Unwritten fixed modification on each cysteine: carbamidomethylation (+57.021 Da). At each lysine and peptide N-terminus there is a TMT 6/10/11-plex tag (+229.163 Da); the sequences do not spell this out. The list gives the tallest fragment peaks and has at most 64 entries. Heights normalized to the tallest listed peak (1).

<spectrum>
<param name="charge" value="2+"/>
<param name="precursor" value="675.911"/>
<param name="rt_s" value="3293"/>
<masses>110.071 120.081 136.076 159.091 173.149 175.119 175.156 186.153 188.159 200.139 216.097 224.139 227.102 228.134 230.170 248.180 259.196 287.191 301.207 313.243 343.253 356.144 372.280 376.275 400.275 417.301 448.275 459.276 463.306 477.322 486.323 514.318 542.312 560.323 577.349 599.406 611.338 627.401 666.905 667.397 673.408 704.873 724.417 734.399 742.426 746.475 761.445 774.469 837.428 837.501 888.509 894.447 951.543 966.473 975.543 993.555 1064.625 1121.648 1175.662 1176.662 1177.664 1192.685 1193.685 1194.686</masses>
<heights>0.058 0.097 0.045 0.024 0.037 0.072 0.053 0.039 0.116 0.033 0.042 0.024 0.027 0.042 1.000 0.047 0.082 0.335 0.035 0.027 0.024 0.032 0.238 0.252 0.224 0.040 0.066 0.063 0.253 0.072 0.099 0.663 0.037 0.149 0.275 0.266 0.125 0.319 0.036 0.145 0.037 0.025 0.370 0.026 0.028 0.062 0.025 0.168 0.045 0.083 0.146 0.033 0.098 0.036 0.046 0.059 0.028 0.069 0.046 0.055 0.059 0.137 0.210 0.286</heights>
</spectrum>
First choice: GLNIFNSK
Reliability: 0.99
Modifications: only the fixed ones
Theoretical neutral mass: 1349.8073 Da
Backbone bonds with an ion: 7 of 7
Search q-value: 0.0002
Observed mass: 1349.807 Da
Fragment ions: 230.170 [tag ion]; 514.318 [b3]; 724.417 [y4]; 287.191 [b1]; 627.401 [b4]; 577.349 [y3]; 599.406 [a4]; 463.306 [y2]; 376.275 [y1]; 372.280 [a2]; 400.275 [b2]; 774.469 [b5]; 560.323 [y3-NH3]; 888.509 [b6]; 667.397 [precursor-NH3^2]; 486.323 [a3]; 951.543 [y6]; 120.081 [Imm-F]; 837.501 [y5]; 259.196 [a1]; 746.475 [a5]; 975.543 [b7]; 228.134 [LN internal]; 666.905 [precursor-H2O^2]; 200.139 [LN-CO internal]; 1064.625 [y7]

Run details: The protease used was trypsin.